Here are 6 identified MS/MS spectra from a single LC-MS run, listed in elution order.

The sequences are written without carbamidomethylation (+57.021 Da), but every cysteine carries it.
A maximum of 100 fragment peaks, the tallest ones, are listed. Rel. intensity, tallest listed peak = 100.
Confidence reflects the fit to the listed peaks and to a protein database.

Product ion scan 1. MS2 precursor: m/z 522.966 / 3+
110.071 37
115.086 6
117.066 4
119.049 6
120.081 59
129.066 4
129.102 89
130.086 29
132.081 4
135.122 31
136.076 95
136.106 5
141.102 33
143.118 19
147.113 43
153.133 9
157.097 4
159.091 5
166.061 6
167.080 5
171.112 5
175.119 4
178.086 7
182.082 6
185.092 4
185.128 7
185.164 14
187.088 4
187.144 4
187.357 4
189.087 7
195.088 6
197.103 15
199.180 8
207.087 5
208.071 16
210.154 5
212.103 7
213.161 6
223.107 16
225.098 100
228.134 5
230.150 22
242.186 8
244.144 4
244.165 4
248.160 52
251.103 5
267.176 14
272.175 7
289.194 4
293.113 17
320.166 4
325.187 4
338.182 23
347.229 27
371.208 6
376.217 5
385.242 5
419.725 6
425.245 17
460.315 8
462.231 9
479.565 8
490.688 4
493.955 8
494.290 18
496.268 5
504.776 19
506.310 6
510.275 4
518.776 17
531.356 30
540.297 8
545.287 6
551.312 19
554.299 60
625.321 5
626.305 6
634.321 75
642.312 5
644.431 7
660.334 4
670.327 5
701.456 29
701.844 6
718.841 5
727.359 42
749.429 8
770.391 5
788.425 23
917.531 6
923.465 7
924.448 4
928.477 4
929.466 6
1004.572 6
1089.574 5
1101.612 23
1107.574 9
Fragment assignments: {"immonium H": 110.071, "y1-H2O": 129.102, "y1-NH3": 130.086, "y1": 147.113, "a2": 197.103, "b2-H2O": 207.087, "b2": 225.098, "y2-H2O": 230.150, "y2": 248.160, "b3-H2O": 320.166, "b3": 338.182, "y3": 347.229, "int. AIVT": 385.242, "y4": 460.315, "b9^2+": 462.231, "y14^3+": 493.955, "b10^2+": 518.776, "y5": 531.356, "b11-H2O^2+": 545.287, "y11^2+": 551.312, "b11^2+": 554.299, "y6": 644.431, "y7": 701.456, "y9": 917.531, "b9": 923.465, "y10": 1004.572, "b11-H2O": 1089.574, "y11": 1101.612, "b11": 1107.574}
Ranked matches: {"SHLKPSSEGLAIVTK": "near certain"}
Modifications: none
Intensity explained: 46%

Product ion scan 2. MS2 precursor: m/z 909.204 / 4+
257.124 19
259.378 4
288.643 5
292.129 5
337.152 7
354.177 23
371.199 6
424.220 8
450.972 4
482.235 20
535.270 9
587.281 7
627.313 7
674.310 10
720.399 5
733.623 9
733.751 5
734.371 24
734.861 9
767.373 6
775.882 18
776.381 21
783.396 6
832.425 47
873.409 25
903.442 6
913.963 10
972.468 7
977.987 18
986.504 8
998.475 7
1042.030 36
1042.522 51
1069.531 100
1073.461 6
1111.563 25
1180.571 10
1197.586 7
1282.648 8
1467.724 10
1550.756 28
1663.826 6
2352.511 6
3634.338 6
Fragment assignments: {"int. QQ": 257.124, "int. YQ": 292.129, "int. QQP": 354.177, "b3": 371.199, "y4": 424.220, "int. QQQP": 482.235, "y10^2+": 535.270, "y5": 587.281, "b5": 627.313, "y6": 674.310, "b13^2+": 734.371, "y14-NH3^2+": 767.373, "y14^2+": 775.882, "y14^2+ isotope": 776.381, "b15^2+": 832.425, "y8": 873.409, "b16^2+": 913.963, "y9": 972.468, "b17^2+": 977.987, "b8": 998.475, "b18^2+": 1042.030, "y10": 1069.531, "b9": 1111.563, "y11-NH3": 1180.571, "y11": 1197.586, "b22^2+": 1282.648, "b13": 1467.724, "y14": 1550.756, "b15": 1663.826}
Ranked matches: {"LEQQQPHHIPTSAPVYQQPQQQPVAQSYGGYK isolated at M+1": "very likely"}
Modifications: none
Intensity explained: 80%

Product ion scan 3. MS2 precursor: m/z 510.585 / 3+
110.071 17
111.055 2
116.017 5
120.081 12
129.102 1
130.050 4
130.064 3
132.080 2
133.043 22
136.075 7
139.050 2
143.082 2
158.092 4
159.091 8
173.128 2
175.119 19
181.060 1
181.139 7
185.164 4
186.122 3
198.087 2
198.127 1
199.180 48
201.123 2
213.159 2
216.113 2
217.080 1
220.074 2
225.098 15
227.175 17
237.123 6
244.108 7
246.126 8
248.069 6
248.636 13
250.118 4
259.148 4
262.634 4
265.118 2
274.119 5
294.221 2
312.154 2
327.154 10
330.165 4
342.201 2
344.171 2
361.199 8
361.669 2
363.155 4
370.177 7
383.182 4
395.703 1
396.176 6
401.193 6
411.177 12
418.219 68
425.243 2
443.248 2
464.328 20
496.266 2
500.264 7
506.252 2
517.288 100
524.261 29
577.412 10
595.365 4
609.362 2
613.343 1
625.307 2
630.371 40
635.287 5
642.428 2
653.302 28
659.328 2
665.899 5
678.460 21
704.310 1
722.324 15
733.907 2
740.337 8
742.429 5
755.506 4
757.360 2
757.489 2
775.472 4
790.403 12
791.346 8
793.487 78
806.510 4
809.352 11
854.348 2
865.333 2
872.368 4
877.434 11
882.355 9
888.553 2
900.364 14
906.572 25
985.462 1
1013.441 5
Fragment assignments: {"immonium H": 110.071, "immonium C(cam)": 133.043, "y1-NH3": 158.092, "immonium W": 159.091, "y1": 175.119, "int. IV-CO": 185.164, "int. IV": 213.159, "int. GW-CO": 216.113, "int. ES": 217.080, "int. SC-CO": 220.074, "b2": 225.098, "int. GW": 244.108, "int. SC": 248.069, "y4^2+": 259.148, "b4^2+": 262.634, "int. SW": 274.119, "int. LES-H2O": 312.154, "b5^2+": 327.154, "int. LES": 330.165, "y2-NH3": 344.171, "y2": 361.199, "b6-H2O^2+": 361.669, "a3": 383.182, "y6^2+": 395.703, "y3-NH3": 401.193, "b3": 411.177, "y3": 418.219, "a4": 496.266, "y4-NH3": 500.264, "b4-H2O": 506.252, "y4": 517.288, "b4": 524.261, "y5-NH3": 613.343, "a5": 625.307, "y5": 630.371, "b5-H2O": 635.287, "b5": 653.302, "b6-H2O": 722.324, "b6": 740.337, "y6": 790.403, "a7": 872.368, "y7": 877.434, "b7-H2O": 882.355, "b7": 900.364, "b8": 1013.441}
Ranked matches: {"HSWLESCIVGWR": "near certain"}
Modifications: only the fixed ones
Intensity explained: 57%

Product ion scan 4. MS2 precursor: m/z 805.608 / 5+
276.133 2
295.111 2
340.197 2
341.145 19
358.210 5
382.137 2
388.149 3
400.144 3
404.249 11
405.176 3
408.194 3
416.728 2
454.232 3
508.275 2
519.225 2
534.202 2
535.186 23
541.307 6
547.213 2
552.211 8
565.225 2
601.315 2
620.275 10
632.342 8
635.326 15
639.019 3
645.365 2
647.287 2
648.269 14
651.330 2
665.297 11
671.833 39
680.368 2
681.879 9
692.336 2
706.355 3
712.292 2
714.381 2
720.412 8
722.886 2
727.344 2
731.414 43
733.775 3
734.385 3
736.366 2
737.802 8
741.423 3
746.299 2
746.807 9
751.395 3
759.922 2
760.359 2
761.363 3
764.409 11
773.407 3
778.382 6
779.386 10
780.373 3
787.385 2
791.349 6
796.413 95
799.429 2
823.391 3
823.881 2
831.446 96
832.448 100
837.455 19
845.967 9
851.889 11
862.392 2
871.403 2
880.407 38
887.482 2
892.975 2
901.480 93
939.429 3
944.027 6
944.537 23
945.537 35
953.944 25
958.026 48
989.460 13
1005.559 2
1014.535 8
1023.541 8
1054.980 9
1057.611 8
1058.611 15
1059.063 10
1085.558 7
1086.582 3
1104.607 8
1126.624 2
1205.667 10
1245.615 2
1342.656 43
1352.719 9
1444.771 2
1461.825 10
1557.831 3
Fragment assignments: {"int. AFG": 276.133, "b4-H2O": 340.197, "int. PDQ": 341.145, "b4": 358.210, "y4": 404.249, "int. PDQL": 454.232, "y5": 541.307, "b17^3+": 601.315, "b12^2+": 632.342, "b18^3+": 639.019, "y12^2+": 671.833, "b7": 680.368, "b13^2+": 681.879, "y13-H2O^2+": 727.344, "b14^2+": 731.414, "y13^2+": 736.366, "y7": 741.423, "y15^2+": 823.391, "b16^2+": 837.455, "y16^2+": 851.889, "y17-H2O^2+": 871.403, "y17^2+": 880.407, "b17-NH3^2+": 892.975, "b17^2+": 901.480, "y18^2+": 953.944, "b18^2+": 958.026, "y19^2+": 989.460, "y9": 1014.535, "b19^2+": 1023.541, "y20^2+": 1054.980, "b20^2+": 1059.063, "b11": 1126.624, "y11": 1245.615, "y12": 1342.656, "b14-NH3": 1444.771, "b14": 1461.825}
Ranked matches: {"ATGKPPQYIAVHVVPDQLMAFGGSSEPCALCSLHSIGK isolated at M+1": "very likely"}
Modifications: only the fixed ones
Intensity explained: 44%
Looks chimeric with: QEFM[Oxidation]ILPVGAANFR/2 at m/z 804.92, with b3 405.176, b4 552.211, y6 635.326, b5 665.297, b6 778.382, y8 831.446, y10 1057.611

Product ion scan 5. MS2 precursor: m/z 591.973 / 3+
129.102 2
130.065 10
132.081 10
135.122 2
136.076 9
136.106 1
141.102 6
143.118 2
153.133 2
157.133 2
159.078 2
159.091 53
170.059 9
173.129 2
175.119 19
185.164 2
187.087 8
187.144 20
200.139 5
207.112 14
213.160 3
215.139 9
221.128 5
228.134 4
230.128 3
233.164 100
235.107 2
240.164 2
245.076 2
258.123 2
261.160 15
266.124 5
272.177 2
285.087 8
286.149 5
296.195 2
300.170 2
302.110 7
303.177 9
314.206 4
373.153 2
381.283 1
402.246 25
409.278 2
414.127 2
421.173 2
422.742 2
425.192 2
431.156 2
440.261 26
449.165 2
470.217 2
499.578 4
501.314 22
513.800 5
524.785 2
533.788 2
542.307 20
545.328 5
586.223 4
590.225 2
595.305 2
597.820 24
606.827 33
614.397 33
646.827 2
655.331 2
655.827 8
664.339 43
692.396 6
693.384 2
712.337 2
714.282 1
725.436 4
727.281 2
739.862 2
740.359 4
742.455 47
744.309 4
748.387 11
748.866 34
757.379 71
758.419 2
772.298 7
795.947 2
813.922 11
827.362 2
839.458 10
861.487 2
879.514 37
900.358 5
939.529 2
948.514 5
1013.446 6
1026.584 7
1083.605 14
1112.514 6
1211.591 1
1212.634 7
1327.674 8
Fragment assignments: {"immonium W": 159.091, "y1": 175.119, "int. LV-CO": 185.164, "int. VQ-CO": 200.139, "int. LV": 213.160, "int. VQ": 228.134, "a2": 233.164, "int. DE": 245.076, "b2": 261.160, "int. HQ": 266.124, "int. LW-CO": 272.177, "y2-NH3": 286.149, "int. LW": 300.170, "y2": 303.177, "y3": 402.246, "int. WDE": 431.156, "y7^2+": 440.261, "int. DEGF": 449.165, "int. GFHQ": 470.217, "y4": 501.314, "y8^2+": 513.800, "y9-NH3^2+": 533.788, "y9^2+": 542.307, "y10-H2O^2+": 597.820, "y10^2+": 606.827, "y5": 614.397, "y11-H2O^2+": 655.331, "y11-NH3^2+": 655.827, "y11^2+": 664.339, "y6-NH3": 725.436, "y6": 742.455, "y12-NH3^2+": 748.866, "y12^2+": 757.379, "y13^2+": 813.922, "y7": 879.514, "y8": 1026.584, "y9": 1083.605, "y11": 1327.674}
Ranked matches: {"FLWDEGFHQLVVQR": "near certain"}
Modifications: none
Intensity explained: 73%

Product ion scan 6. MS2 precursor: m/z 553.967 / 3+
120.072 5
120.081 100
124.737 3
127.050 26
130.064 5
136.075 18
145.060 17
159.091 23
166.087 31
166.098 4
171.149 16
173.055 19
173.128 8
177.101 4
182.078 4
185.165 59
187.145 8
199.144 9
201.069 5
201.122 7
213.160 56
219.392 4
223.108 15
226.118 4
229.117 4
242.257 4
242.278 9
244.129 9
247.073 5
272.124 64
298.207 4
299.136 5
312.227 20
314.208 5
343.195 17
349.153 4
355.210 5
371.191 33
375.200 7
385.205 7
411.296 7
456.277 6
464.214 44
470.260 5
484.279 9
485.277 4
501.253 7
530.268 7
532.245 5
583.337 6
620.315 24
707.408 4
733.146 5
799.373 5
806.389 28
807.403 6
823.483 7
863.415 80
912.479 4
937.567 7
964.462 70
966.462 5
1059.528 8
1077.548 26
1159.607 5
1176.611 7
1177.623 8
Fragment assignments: {"immonium F": 120.081, "a2": 145.060, "immonium W": 159.091, "y1": 166.087, "int. VV-CO": 171.149, "b2": 173.055, "int. VI-CO": 185.165, "int. VV": 199.144, "int. VI": 213.160, "y2": 223.108, "a3": 244.129, "b3": 272.124, "int. PGSG": 299.136, "int. VVI": 312.227, "int. VLT": 314.208, "a4": 343.195, "y4-H2O": 349.153, "b4": 371.191, "int. VVIV": 411.296, "y5": 464.214, "b5": 484.279, "int. TGWR": 501.253, "y10-H2O^2+": 530.268, "y6": 620.315, "y7": 806.389, "y8": 863.415, "y9": 964.462, "y10-H2O": 1059.528, "y10": 1077.548, "y11": 1176.611, "y11 isotope": 1177.623}
Ranked matches: {"GDVVIVLTGWRPGSGF": "near certain"}
Modifications: none
Intensity explained: 79%

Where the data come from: Sample species: Homo sapiens. Conditions of this sample: strain: HCA2-hTert; material: primary fibroblasts; genotype: ATG7 knockout; treatment: heavy SILAC labeling (13C6 Arg, 13C6 Lys); time: 4 days of labeling; medium: SILAC MEM with 15% dialyzed FBS; setting: confluent quiescent culture. Fragmentation: HCD.